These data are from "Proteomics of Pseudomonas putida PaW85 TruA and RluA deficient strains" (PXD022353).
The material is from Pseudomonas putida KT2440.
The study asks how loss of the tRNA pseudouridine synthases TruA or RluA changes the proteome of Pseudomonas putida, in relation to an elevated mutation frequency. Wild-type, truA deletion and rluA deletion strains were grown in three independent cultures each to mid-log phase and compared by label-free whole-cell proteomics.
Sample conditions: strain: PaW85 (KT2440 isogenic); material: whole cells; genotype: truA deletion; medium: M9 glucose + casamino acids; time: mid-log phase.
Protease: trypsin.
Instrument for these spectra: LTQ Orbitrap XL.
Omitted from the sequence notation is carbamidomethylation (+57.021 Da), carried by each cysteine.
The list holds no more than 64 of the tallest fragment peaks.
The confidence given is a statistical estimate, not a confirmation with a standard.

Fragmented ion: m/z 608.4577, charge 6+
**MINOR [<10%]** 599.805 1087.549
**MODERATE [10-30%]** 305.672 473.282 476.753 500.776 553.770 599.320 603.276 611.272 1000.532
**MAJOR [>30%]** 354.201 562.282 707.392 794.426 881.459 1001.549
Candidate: LDGGKGHNGGGGVDFFKPHETTNAEGNASSPHNLAR (90%)
Modifications: none
Formula: C154H233N51O53
Theoretical neutral mass: 3644.7105 Da
Mass error: -2.2 ppm
Intensity explained: 68%
Backbone bonds with an ion: 8 of 35
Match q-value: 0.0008
Taxon: Pseudomonas putida
Measured neutral mass: 3644.703 Da
Order not fixed by the main ion series: L1-V13, D14-E25, G26-N27, N33-R36
Fragment assignments:
305.672 y5++
354.201 y6++
473.282 y4
476.753 y9++
553.770 b13++
562.282 y11++
707.392 y6
794.426 y7
881.459 y8